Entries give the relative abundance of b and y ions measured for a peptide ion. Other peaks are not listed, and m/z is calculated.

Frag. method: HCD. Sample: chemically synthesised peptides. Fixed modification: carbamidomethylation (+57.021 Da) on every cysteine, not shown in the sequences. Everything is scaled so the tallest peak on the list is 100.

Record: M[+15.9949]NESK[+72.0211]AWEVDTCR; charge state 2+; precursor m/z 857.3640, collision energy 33
175.119 37 y1
262.086 100 b2
391.128 70 b3
478.160 19 b4
678.276 6 b5
749.313 10 b6

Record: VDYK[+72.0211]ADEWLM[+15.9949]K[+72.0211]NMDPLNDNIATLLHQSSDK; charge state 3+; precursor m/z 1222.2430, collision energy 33
147.113 39 y1
175.090 14 y3++
215.103 20 b2
436.204 50 y4
550.291 18 y10++
564.262 28 y5
578.282 24 b4
649.319 20 b5
701.321 100 y6
814.405 63 y7
883.458 21 y16++
927.489 43 y8
1028.537 69 y9
1099.574 92 y10
1192.552 27 b9
1237.089 24 y21++
1326.701 41 y12
1441.728 18 y13
1765.908 62 y16

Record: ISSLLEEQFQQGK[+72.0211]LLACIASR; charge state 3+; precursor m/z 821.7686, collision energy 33
175.119 66 y1
201.123 46 b2
262.151 99 y2
288.155 75 b3
333.188 100 y3
401.239 87 b4
446.272 73 y4
514.324 29 b5
643.366 22 b6
772.409 29 b7
837.441 17 b14++
900.467 44 b8
910.970 17 y15++
1047.536 44 b9
1160.646 75 y10
1175.594 30 b10
1303.653 32 b11
1360.674 47 b12

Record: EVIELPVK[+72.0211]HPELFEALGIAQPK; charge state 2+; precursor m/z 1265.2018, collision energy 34
147.113 20 y1
229.118 53 b2
244.166 100 y2
342.202 35 b3
372.224 7 y3
443.261 19 y4
471.245 58 b4
556.345 11 y5
584.329 14 b5
613.367 14 y6
681.382 5 b6
726.451 6 y7
797.488 7 y8
926.531 4 y9
1073.599 4 y10
1117.625 8 b9
1315.726 5 y12
1412.778 34 y13
1549.837 12 y14
1946.075 7 y17

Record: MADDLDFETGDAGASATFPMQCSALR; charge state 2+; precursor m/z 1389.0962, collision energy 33
175.119 26 y1
288.203 14 y2
359.240 7 y3
446.272 5 y4
606.303 10 y5
962.455 100 y8
1109.523 32 y9
1210.571 18 y10
1281.608 17 y11
1368.640 25 y12
1496.698 21 y14
1567.736 8 y15

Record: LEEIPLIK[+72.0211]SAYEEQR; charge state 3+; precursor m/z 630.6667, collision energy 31
175.119 38 y1
243.134 39 b2
303.178 21 y2
362.667 6 y5++
372.177 39 b3
432.220 21 y3
485.261 10 b4
541.759 4 y8++
561.263 15 y4
582.313 16 b5
583.837 1 b10++
695.397 12 b6
703.370 13 y11++
724.326 100 y5
729.890 1 b12++
795.363 12 y6
808.482 8 b7
824.433 1 y13++
882.395 64 y7
1008.598 1 b8
1082.511 17 y8
1195.595 5 y9
1405.732 2 y11

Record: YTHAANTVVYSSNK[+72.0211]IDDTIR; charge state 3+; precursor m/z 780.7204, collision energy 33
175.119 42 y1
288.203 9 y2
310.156 2 y5++
380.175 6 b7++
389.251 37 y3
402.177 14 b3
429.709 7 b8++
466.756 3 y7++
473.214 17 b4
479.243 3 b9++
504.278 44 y4
523.777 3 y8++
544.251 17 b5
567.293 2 y9++
619.305 85 y5
658.294 19 b6
692.341 3 y11++
732.389 100 y6
759.342 57 b7
804.886 5 b14++
858.410 62 b8
932.505 38 y7
957.479 61 b9
1046.548 46 y8
1120.542 14 b10
1133.580 51 y9
1207.574 5 b11
1220.612 67 y10
1383.675 46 y11
1408.649 7 b13
1482.743 16 y12

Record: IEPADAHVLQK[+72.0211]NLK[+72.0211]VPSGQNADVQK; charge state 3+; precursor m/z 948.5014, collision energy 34
147.113 8 y1
243.134 10 b2
275.171 3 y2
374.240 3 y3
489.267 5 y4
522.259 15 y10++
560.304 6 y5
637.841 5 b11++
674.347 6 y6
734.347 6 b7
751.404 4 b13++
833.415 8 b8
859.427 8 y8
946.459 11 y9
1043.512 100 y10
1074.558 5 b10
1142.580 19 y11
1142.600 19 b20++
1274.674 7 b11
1342.696 4 y12
1388.717 9 b12
1501.801 13 b13

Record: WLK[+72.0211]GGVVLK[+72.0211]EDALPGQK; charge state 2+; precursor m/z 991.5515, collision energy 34
147.113 5 y1
275.171 4 y2
300.171 6 b2
332.193 10 y3
429.246 100 y4
500.287 14 b3
542.330 7 y5
557.308 1 b4
613.367 7 y6
614.330 1 b5
713.398 3 b6
713.401 3 y13++
728.394 7 y7
812.466 2 b7
857.436 9 y8
925.551 1 b8
1057.552 9 y9
1170.636 9 y10
1269.705 9 y11
1368.773 1 y12
1425.795 2 y13
1482.816 8 y14
1682.932 3 y15

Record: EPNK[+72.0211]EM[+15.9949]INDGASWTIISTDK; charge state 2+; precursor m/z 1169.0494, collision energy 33
147.113 30 y1
227.103 73 b2
262.140 15 y2
363.187 21 y3
450.219 100 y4
563.304 80 y5
676.388 36 y6
777.435 40 y7
1050.547 23 y9
1407.675 37 y13
1520.759 15 y14

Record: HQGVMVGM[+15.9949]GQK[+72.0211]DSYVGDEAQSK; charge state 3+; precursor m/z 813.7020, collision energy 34
147.113 9 y1
234.145 20 y2
266.125 21 b2
323.146 8 b3
355.176 5 b7++
362.203 10 y3
422.215 29 b4
433.241 33 y4
553.255 31 b5
562.283 27 y5
621.292 11 b11++
652.324 54 b6
677.310 17 y6
709.345 33 b7
734.332 100 y7
833.400 75 y8
856.380 30 b8
913.402 9 b9
996.463 24 y9
1041.460 32 b10
1083.495 39 y10
1198.522 53 y11
1398.638 30 y12

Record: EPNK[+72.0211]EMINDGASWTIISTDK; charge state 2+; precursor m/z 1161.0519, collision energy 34
147.113 31 y1
227.103 15 b2
262.140 26 y2
363.187 32 y3
450.219 100 y4
541.262 20 b4
563.304 66 y5
676.388 21 y6
777.435 28 y7
801.345 18 b6
1050.547 20 y9
1178.605 17 y11
1293.632 18 y12
1407.675 21 y13

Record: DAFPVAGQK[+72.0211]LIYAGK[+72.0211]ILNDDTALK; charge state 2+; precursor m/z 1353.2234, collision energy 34
147.113 89 y1
187.071 38 b2
260.197 35 y2
331.234 35 y3
334.140 42 b3
431.193 31 b4
432.282 38 y4
530.261 30 b5
547.309 57 y5
601.298 23 b6
776.378 68 y7
889.463 100 y8
1002.547 52 y9
1259.684 76 y11
1330.721 34 y12
1493.785 52 y13